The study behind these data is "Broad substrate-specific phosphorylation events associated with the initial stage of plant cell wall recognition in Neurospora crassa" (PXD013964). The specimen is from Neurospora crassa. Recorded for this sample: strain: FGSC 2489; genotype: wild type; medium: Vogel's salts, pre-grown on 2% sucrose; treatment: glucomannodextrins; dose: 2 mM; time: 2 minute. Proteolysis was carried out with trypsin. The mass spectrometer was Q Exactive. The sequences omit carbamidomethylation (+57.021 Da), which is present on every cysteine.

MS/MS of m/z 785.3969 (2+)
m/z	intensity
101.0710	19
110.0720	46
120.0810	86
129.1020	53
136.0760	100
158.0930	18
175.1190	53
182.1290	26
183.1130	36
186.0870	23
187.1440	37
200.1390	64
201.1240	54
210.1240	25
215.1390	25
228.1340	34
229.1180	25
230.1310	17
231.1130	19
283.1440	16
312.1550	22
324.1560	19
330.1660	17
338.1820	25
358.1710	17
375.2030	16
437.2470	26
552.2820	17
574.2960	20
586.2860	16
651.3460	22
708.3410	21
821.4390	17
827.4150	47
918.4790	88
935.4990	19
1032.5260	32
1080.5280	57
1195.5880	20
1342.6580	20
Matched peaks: a1 (101.07), imm(F) (120.08), imm(Y) (136.08), y1-17 (158.09), y1 (175.12), a2 (200.14), b2-18 (210.12), b2 (228.13), b3-17 (358.17), b3 (375.20), y5 (708.34), y7 (918.48), y8 (1032.53), y9 (1195.59), y10 (1342.66)
Putative peptide: QVFYNPIQQYNR (confidence 99%)
Mods: none | Formula: C72H104N20O20 | Monoisotopic mass: 1568.7736 Da | Intensity explained: 47% | Bond coverage: 6 of 11 | Source protein: tRNA (guanine(26)-N(2))-dimethyltransferase (NCU06336, Q7S9X0) | Residues: 89-100 | Organism: Neurospora crassa | Neutral mass: 1568.779 Da